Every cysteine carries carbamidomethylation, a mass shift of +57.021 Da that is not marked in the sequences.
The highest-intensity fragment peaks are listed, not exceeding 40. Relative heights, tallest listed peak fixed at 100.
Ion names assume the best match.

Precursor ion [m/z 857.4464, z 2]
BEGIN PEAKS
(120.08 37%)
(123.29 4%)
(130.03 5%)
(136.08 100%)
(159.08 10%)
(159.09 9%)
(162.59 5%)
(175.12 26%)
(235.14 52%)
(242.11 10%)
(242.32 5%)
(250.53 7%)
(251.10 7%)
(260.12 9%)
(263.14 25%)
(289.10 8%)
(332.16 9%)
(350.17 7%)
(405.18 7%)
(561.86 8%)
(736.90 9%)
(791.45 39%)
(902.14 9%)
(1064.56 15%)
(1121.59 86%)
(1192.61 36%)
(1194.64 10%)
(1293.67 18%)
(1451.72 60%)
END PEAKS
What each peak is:
- immonium F, 120.08
- immonium Y, 136.08
- immonium W, 159.09
- y1, 175.12
- a2, 235.14
- YS internal, 251.10
- SAT internal, 260.12
- b2, 263.14
- AGC internal, 289.10
- b3-H2O, 332.16
- b3, 350.17
- y6, 791.45
- y8, 1064.56
- y9, 1121.59
- y10, 1192.61
- y11, 1293.67
- y13, 1451.72
Putative IDs:
1) VYSATAGCIGFWLIR	99%
PTMs: only the fixed ones
Formula: C80H120N20O20S
Precursor mass error: +4.3 ppm
Share of listed intensity explained: 86%
Backbone bonds with an ion: 8 of 14
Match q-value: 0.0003
Protein: Uncharacterized protein (TPE_0566, S5ZKJ1)
Residues: 70-84
Stretches of unproven order: V1-Y2, C8-I9, G10-I14

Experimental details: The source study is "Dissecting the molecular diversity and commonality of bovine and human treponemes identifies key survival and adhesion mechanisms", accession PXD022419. Cleavage enzyme: trypsin. What were the spectra measured on? Q Exactive.